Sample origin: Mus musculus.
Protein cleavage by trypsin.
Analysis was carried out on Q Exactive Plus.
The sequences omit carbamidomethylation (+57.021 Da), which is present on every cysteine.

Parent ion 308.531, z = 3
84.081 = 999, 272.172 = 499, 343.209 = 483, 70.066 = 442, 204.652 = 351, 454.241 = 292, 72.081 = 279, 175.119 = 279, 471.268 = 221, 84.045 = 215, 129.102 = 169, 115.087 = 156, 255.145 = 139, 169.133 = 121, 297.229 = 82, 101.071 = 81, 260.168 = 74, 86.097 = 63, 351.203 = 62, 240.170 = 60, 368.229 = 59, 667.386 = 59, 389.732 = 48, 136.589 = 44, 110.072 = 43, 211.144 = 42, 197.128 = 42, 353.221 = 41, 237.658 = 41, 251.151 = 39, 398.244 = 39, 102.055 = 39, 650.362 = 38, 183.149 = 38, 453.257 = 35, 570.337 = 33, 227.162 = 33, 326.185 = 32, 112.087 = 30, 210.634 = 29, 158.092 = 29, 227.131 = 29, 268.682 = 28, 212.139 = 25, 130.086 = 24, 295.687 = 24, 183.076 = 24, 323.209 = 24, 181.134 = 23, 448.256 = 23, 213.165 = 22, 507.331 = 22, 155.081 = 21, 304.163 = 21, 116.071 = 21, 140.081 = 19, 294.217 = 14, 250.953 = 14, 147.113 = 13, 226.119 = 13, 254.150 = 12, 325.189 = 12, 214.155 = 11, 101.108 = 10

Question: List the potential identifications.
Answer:
1) KKPVQAPR, probability 0.99

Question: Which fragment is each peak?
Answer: 175.119 (y1); 272.172 (y2); 136.589 (y2^2+); 343.209 (y3); 471.268 (y4); 570.337 (y5); 667.386 (y6); 398.244 (y7^2+); 129.102 (b2^2+); 227.162 (b4^2+); 158.092 (y1-17); 255.145 (y2-17); 326.185 (y3-17); 453.257 (y4-18); 454.241 (y4-17); 650.362 (y6-17); 389.732 (y7-17^2+); 240.170 (b2-17); 101.108 (a1); 169.133 (internal PV-28); 197.128 (internal PV); 325.189 (internal PVQ); 70.066 (Imm-P); 72.081 (Imm-V); 84.045 (Imm-Q-17); 84.081 (Imm-K-17); 101.071 (Imm-Q); 112.087 (Imm-R-17)

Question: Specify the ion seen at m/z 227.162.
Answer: For m/z 227.162, the assignment is b4^2+: the first 4 residues (KKPV), charge 2+.